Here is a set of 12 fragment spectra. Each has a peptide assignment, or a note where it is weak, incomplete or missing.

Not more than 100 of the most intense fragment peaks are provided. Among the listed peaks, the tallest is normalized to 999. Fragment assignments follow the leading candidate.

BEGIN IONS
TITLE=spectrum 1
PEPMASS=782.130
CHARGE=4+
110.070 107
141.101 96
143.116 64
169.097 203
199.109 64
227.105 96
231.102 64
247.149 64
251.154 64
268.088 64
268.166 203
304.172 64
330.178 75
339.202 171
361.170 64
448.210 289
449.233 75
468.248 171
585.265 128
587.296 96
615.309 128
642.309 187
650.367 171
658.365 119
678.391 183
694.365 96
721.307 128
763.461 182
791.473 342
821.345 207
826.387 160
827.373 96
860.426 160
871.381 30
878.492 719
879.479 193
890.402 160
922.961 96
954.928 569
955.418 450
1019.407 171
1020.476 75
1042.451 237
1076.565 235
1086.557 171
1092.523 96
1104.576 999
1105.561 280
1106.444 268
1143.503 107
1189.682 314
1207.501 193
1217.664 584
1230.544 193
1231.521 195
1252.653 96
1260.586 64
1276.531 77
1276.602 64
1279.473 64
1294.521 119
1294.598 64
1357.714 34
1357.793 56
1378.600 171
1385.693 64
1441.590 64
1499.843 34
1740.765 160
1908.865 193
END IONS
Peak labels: imm H at 110.070; internal-PA-28 at 141.101; internal-PA at 169.097; internal-PAV at 268.166; b2 at 304.172; internal-PAVA at 339.202; y4 at 448.210; y5 at 585.265; internal-PAVAEF at 615.309; y13(2+) at 721.307; y15(2+) at 821.345; b7 at 878.492; y18(2+) at 954.928; y9-64 at 955.418; y9 at 1019.407; y10-64 at 1042.451; b9-18 at 1086.557; b9 at 1104.576; y10 at 1106.444; y11-64 at 1143.503; y11 at 1207.501; b10 at 1217.664; y12-18 at 1276.531; y12 at 1294.521; y13 at 1441.590; y16 at 1740.765; y18 at 1908.865
What it could be:
1. FRLNFLSPELPAVAEFSTSETM(+15.99)GHSADR - good, 90%
Residues the ladder does not order: F1-R2, L3-S7, P8-E9, P11-A12, A14-E15, E20-G23, S25-R28

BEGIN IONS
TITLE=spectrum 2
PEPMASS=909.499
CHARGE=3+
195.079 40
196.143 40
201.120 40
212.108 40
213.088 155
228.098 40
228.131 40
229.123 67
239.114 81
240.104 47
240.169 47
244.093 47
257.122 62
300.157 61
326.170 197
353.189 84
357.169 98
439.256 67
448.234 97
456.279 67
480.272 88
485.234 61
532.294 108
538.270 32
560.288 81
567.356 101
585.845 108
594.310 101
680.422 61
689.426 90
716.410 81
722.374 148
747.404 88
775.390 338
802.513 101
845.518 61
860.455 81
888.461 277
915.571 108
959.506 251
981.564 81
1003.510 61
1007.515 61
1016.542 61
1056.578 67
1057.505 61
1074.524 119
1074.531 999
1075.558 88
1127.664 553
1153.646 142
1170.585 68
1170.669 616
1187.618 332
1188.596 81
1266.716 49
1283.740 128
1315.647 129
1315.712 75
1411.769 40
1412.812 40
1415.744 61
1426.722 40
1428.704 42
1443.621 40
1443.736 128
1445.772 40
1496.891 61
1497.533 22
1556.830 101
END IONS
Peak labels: y4 at 532.294; y10(2+) at 585.845; b13(2+) at 722.374; y10-17 at 1153.646; y10 at 1170.669; y11-17 at 1266.716; y11 at 1283.740; a13 at 1415.744; b13-17 at 1426.722; b13 at 1443.736; b14 at 1556.830
What it could be:
1. ALLSSGEWVQSERLVRALQAPLM(+15.99)R - tentative, 60%

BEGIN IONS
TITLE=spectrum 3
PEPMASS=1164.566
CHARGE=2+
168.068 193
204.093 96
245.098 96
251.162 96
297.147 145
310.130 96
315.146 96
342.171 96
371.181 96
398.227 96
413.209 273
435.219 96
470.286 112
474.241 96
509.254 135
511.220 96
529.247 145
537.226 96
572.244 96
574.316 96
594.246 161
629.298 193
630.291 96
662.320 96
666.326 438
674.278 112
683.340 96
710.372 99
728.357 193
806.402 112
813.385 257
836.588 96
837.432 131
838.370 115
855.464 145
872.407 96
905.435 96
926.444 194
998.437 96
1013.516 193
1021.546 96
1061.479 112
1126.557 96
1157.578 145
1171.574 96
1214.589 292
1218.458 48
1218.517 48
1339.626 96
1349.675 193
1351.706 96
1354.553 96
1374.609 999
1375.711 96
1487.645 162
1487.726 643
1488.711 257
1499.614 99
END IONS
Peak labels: b6 at 629.298; y6 at 666.326; b7 at 728.357; y7 at 813.385; y9 at 1013.516; y11 at 1157.578; b11 at 1171.574; y12 at 1214.589; y13 at 1374.609; y14 at 1487.726
What it could be:
1. TDVAQNVLLC(+57.02)GGSSLFTGFEGR - good, 90%
From protein: Actin like 9 (ACTL9, A0A4X1VLN3)
Position in protein: 332-353
Protein's organism: Sus scrofa
Residues the ladder does not order: T1-N6, G12-S13, S14-L15, T17-R22

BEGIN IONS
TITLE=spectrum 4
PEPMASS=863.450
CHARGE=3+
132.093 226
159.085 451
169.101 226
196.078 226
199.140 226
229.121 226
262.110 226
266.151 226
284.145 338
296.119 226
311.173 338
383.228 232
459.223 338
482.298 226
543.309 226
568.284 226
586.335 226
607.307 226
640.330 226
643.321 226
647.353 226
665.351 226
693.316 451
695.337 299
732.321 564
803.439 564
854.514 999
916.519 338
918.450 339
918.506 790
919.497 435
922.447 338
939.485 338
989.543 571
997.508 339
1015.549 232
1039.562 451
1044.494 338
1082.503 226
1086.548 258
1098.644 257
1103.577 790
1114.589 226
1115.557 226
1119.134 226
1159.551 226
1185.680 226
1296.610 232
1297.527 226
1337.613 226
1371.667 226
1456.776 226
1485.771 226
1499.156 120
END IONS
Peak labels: b2 at 199.140; internal-PSVV at 383.228; y5 at 607.307; y7-18 at 803.439; y8 at 918.506; y9 at 989.543; b10-18 at 997.508; y10-17 at 1086.548; y10 at 1103.577; b11 at 1114.589; y14-18 at 1456.776; b15 at 1485.771
What it could be:
1. VVDASIM(+15.99)PSVVSGNLNAPTIM(+15.99)IAEK - good, 90%
From protein: Choline dehydrogenase (CHDH, A0A0B8RT34)
Position in protein: 542-566
Protein's organism: Sus scrofa
Residues the ladder does not order: D3-V11, S12-L15, P18-I20, M21-K25

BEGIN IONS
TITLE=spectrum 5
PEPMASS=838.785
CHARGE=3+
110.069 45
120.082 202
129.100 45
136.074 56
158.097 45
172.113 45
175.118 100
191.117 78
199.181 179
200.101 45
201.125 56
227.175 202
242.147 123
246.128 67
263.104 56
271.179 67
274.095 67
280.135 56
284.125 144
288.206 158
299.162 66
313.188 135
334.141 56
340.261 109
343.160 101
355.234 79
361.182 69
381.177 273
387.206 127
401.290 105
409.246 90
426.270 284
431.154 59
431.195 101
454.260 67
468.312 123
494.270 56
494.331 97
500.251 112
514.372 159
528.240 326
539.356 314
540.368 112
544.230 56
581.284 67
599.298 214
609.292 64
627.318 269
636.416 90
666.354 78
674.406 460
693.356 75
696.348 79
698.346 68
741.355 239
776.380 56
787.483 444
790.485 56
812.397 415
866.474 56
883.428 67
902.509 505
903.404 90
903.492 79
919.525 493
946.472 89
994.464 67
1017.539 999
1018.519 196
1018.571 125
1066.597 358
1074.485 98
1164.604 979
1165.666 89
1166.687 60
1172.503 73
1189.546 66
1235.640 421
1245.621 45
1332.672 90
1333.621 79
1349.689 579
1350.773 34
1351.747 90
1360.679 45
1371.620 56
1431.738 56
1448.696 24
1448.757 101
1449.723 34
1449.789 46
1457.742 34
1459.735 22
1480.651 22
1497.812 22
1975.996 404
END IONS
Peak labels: imm F at 120.082; y1 at 175.118; a2 at 199.181; internal-QA at 200.101; b2 at 227.175; internal-FD at 263.104; y2-17 at 271.179; internal-PGE at 284.125; y2 at 288.206; internal-IQA at 313.188; internal-GEF at 334.141; b3 at 340.261; internal-LIQ at 355.234; internal-PPGE at 381.177; internal-LC(+57.02)L at 387.206; y3 at 401.290; internal-LIQA at 426.270; internal-PGEF at 431.195; b4 at 468.312; y4 at 514.372; b5 at 539.356; internal-PPGEFV at 627.318; b6 at 636.416; y11-18(2+) at 666.354; y5 at 674.406; y6 at 787.483; b8 at 790.485; y7 at 902.509; b9 at 919.525; y8 at 1017.539; b10 at 1066.597; y9 at 1164.604; b11 at 1165.666; y10 at 1235.640; y11-17 at 1332.672; y11 at 1349.689; y12-17 at 1431.738; y12 at 1448.757; b14 at 1497.812; y17 at 1975.996
What it could be:
1. LLIQAPPGEFVNAFDDLC(+57.02)LLIR - firm, 99%
From protein: F-actin-capping protein subunit alpha (CAPZA3, A0A8D0M9B4)
Position in protein: 18-39
Protein's organism: Sus scrofa
Residues the ladder does not order: P7-G8

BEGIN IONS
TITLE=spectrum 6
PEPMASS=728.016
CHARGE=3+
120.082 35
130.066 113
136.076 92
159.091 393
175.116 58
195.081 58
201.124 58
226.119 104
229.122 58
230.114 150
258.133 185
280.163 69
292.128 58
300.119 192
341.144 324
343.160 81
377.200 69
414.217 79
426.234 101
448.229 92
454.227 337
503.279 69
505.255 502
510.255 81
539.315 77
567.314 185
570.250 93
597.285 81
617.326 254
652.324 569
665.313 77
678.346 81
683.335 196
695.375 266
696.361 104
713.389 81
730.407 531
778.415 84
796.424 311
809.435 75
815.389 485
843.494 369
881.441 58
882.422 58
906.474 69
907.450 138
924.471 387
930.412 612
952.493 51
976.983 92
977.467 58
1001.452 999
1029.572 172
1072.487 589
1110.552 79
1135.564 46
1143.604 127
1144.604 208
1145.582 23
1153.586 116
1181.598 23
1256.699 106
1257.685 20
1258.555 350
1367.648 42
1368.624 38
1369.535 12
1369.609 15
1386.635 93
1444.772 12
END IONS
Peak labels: imm F at 120.082; imm Y at 136.076; imm W at 159.091; y1 at 175.116; internal-QP at 226.119; b2 at 230.114; internal-PQD at 341.144; y3 at 377.200; y4 at 448.229; internal-PQDL at 454.227; y5 at 505.255; internal-PQDLI at 567.314; b5 at 570.250; y6 at 652.324; b6-18 at 665.313; b6 at 683.335; internal-PQDLIQ at 695.375; b7-18 at 778.415; b7 at 796.424; y7 at 815.389; b8-18 at 906.474; b8-17 at 907.450; b8 at 924.471; y8 at 930.412; y17(2+) at 976.983; y9 at 1001.452; y10 at 1072.487; b9 at 1110.552; b10 at 1181.598; y11 at 1258.555; b12 at 1367.648; y12-18 at 1368.624; y12-17 at 1369.609; y12 at 1386.635
What it could be:
1. TQPQDLIQWAADYFGAMAR - firm, 99%
From protein: Rhophilin associated tail protein 1 (ROPN1, I3LT05)
Position in protein: 28-46
Protein's organism: Sus scrofa
Residues the ladder does not order: T1-Q2, P3-D5, M17-A18

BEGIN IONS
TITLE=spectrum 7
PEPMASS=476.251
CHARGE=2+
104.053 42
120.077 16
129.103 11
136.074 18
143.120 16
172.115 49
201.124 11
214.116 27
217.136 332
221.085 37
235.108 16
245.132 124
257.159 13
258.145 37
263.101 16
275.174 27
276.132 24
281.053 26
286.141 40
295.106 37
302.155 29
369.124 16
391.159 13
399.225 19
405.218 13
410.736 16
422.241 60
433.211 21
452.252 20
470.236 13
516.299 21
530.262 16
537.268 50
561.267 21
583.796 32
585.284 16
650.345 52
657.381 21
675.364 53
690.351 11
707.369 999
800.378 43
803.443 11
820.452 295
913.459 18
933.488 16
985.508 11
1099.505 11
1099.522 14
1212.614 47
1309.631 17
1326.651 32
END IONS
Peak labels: imm M at 104.053; y1-18 at 129.103; a2 at 217.136; internal-DF-28 at 235.108; b2 at 245.132; y2-18 at 257.159; y2-17 at 258.145; internal-DF at 263.101; y2 at 275.174; internal-GID at 286.141; b3 at 302.155; internal-DFQ at 391.159; internal-LGID at 399.225; y3-17 at 405.218; y7(2+) at 410.736; y3 at 422.241; internal-GIDF at 433.211; b5 at 530.262; y4 at 537.268; y5 at 650.345; y6-17 at 690.351; y6 at 707.369; y7-17 at 803.443; y7 at 820.452
What it could be:
1. MLGIDFQK - firm, 99%
From protein: Cytochrome c oxidase subunit (COX6B2, A0A8D0ZCX2)
Position in protein: 1-8
Protein's organism: Sus scrofa
Residues the ladder does not order: Q7-K8

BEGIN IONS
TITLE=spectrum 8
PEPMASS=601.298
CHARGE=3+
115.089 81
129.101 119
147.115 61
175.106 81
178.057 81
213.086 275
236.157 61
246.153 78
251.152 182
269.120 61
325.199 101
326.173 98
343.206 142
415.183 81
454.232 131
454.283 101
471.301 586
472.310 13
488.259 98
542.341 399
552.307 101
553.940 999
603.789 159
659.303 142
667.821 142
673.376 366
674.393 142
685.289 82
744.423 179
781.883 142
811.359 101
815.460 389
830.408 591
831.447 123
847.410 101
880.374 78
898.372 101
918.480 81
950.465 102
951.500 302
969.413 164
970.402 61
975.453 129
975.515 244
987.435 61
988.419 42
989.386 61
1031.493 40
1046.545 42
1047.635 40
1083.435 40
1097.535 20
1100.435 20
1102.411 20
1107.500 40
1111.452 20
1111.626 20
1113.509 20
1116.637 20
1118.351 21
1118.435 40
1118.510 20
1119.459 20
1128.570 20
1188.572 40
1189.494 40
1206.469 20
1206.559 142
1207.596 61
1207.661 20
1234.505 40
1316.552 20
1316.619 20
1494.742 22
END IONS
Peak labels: a2 at 115.089; y1-18 at 129.101; y1 at 147.115; internal-PD at 213.086; y4(2+) at 236.157; internal-PAR at 325.199; internal-PDL at 326.173; internal-PDLQ at 454.232; y4-17 at 454.283; y4 at 471.301; y10(2+) at 488.259; y5 at 542.341; y16(3+) at 553.940; y12(2+) at 603.789; y13-17(2+) at 659.303; y13(2+) at 667.821; y6 at 673.376; y7 at 744.423; y15(2+) at 781.883; y16(2+) at 830.408; y8 at 831.447; y9 at 918.480; y10 at 975.515; y11 at 1046.545; y12-18 at 1188.572; y12 at 1206.559; y13-18 at 1316.619
What it could be:
1. AAPDLQC(+57.02)AGSSAMAPARK - good, 90%
Residues the ladder does not order: D4-L5, P15-R17

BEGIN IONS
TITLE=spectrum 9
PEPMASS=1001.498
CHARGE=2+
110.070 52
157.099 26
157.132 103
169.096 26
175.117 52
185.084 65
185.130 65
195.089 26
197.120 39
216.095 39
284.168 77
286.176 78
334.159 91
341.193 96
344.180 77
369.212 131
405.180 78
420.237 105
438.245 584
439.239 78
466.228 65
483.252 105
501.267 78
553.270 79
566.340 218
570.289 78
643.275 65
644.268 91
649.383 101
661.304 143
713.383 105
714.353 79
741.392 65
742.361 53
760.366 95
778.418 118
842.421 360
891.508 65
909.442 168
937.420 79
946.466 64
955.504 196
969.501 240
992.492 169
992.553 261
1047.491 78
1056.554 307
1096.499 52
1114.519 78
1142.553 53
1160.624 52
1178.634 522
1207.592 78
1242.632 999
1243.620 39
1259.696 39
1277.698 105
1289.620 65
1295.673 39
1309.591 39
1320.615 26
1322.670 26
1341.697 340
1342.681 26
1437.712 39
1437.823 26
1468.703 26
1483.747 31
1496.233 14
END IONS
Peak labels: imm H at 110.070; a2 at 157.132; b2 at 185.130; internal-GH at 195.089; y2 at 284.168; b3 at 286.176; y3 at 341.193; internal-TIE at 344.180; b4-18 at 369.212; internal-EM(+15.99)K at 405.180; y4-18 at 420.237; y4 at 438.245; b5-18 at 483.252; b5 at 501.267; y5 at 566.340; b6-17 at 644.268; b6 at 661.304; y6 at 713.383; b7-18 at 742.361; b7 at 760.366; y7-64 at 778.418; y7 at 842.421; y8-64 at 891.508; y15(2+) at 909.442; y8 at 955.504; precursor-64(2+) at 969.501; precursor-18(2+) at 992.492; y9-64 at 992.553; b9 at 1047.491; y9 at 1056.554; b10-18 at 1142.553; y10-64 at 1178.634; y10 at 1242.632; y11-64 at 1277.698; b11 at 1289.620; y11 at 1341.697
What it could be:
1. ALTTNC(+57.02)VWTIEM(+15.99)KPGHK - firm, 99%
Residues the ladder does not order: A1-L2, T4-N5, H16-K17

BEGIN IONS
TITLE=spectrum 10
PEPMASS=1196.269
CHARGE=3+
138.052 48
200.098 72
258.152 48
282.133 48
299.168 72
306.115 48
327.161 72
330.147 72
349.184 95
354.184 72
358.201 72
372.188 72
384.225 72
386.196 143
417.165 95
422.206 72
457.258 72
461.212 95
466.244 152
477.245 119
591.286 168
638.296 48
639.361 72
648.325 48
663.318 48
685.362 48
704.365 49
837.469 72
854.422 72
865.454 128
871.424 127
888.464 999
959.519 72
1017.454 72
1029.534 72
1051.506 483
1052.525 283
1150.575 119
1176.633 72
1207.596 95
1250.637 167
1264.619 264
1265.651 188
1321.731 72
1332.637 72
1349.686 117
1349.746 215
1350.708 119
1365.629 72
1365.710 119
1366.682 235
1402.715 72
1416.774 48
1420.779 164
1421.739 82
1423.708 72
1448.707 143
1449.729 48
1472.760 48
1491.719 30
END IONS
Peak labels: y3 at 349.184; b4 at 372.188; internal-LAQA at 384.225; y4 at 477.245; y5 at 591.286; y6 at 704.365; y8-17 at 871.424; y8 at 888.464; b22-17(2+) at 1029.534; y9 at 1051.506; y10 at 1150.575; y11 at 1207.596; b13 at 1250.637; y12 at 1264.619; b15 at 1420.779; y14-64 at 1448.707
What it could be:
1. VASNLAQSLATHGVAPSLAQASM(+15.99)TGGVYPSLNQSSR - good, 90%
Residues the ladder does not order: V1-N4, L5-G13, V14-A15, P16-T24, P29-S30, S34-R36

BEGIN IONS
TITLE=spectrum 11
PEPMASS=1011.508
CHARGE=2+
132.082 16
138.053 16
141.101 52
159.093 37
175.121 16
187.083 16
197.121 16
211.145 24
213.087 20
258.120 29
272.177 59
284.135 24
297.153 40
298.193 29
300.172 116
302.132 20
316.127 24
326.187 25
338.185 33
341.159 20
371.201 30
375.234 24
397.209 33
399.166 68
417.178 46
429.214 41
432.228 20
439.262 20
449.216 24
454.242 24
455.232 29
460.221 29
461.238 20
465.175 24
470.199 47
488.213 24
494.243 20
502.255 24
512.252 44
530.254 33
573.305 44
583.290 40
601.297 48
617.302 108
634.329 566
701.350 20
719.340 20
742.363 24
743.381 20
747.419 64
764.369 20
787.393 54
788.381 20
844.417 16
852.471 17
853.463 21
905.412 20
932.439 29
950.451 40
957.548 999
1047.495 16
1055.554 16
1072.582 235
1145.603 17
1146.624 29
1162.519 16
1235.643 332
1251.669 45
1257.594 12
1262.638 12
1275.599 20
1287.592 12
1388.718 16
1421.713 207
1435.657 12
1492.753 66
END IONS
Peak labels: imm W at 159.093; y1 at 175.121; internal-PI at 211.145; internal-DP at 213.087; a2 at 272.177; b2 at 300.172; internal-ETA at 302.132; internal-WE at 316.127; y2 at 338.185; internal-WET-18 at 399.166; internal-WET at 417.178; b3 at 429.214; y3-17 at 449.216; internal-PAQY at 460.221; internal-WYD at 465.175; internal-WETA at 488.213; b4-18 at 512.252; b4 at 530.254; a5 at 573.305; b5-18 at 583.290; b5 at 601.297; y5-17 at 617.302; y5 at 634.329; y6 at 747.419; b7-18 at 932.439; b7 at 950.451; y8 at 957.548; y9-17 at 1055.554; y9 at 1072.582; b9 at 1162.519; y10 at 1235.643; b10-18 at 1257.594; b10 at 1275.599; y11 at 1421.713; y12 at 1492.753
What it could be:
1. LWETAWYDPIIPAQYR - firm, 99%
Residues the ladder does not order: L1-W2, P12-Q14

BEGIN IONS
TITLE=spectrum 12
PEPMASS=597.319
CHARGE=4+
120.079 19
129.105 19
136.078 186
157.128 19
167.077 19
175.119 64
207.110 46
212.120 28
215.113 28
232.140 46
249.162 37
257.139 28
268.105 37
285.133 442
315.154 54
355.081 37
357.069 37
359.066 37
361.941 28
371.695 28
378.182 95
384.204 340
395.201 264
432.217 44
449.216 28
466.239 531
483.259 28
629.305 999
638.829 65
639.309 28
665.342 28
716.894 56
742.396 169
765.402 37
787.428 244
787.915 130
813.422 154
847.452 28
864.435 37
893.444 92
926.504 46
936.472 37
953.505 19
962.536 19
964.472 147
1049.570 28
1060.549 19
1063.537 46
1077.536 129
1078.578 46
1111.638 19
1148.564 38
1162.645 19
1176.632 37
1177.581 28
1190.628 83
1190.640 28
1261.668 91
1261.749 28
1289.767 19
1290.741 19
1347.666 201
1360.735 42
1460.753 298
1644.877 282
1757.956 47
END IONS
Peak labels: imm F at 120.079; imm Y at 136.078; y1 at 175.119; y2-17 at 215.113; y2 at 232.140; a2 at 257.139; b2 at 285.133; y5(2+) at 315.154; y6(2+) at 371.695; y3-17 at 378.182; b3 at 384.204; y3 at 395.201; y4-17 at 449.216; y4 at 466.239; y5 at 629.305; b12-18(2+) at 665.342; y6 at 742.396; b14(2+) at 787.428; y7 at 813.422; y8 at 926.504; y17(2+) at 953.505; b10 at 1148.564; b12 at 1347.666; b13 at 1460.753; b15 at 1644.877; b16 at 1757.956
What it could be:
1. FHVPAMQTVHQALLALYAYGR - firm, 99%
Residues the ladder does not order: F1-H2, A5-H10, Q11-A12

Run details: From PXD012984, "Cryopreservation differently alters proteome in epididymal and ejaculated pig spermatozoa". Origin (species): Sus scrofa domesticus. Sample details: material: spermatozoa. The digest was prepared with trypsin. Instrument: TripleTOF 5600.